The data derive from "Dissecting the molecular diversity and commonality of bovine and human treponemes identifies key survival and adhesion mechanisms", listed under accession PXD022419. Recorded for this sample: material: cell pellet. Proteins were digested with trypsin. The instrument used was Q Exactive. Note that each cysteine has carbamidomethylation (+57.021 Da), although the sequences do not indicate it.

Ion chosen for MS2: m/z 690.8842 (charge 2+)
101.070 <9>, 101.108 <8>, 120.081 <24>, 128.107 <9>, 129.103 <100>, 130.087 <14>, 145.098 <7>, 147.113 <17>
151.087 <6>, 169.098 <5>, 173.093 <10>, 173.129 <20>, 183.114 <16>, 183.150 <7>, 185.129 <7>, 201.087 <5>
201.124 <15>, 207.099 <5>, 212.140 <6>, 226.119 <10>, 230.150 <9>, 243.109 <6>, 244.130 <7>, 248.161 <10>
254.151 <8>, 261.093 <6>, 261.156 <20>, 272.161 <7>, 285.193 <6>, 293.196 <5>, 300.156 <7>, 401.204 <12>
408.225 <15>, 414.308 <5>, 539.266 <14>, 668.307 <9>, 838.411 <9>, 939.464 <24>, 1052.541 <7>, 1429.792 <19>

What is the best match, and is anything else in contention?
KTVITGIEMFNK, probability 99%

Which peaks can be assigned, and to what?
147.113: y1+ | 261.156: y2+ | 408.225: y3+ | 539.266: y4+ | 668.307: y5+ | 838.411: y7+ | 939.464: y8+ | 1052.541: y9+ | 230.150: b2+ | 129.103: y1-H2O+ | 130.087: y1-NH3+ | 244.130: y2-NH3+ | 212.140: b2-H2O+ | 101.108: a1+ | 254.151: internal ITG-H2O | 272.161: internal ITG | 300.156: internal GIE | 401.204: internal TGIE | 120.081: imm F

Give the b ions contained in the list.
b2.

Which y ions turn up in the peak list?
y1, y2, y3, y4, y5, y7, y8 and y9.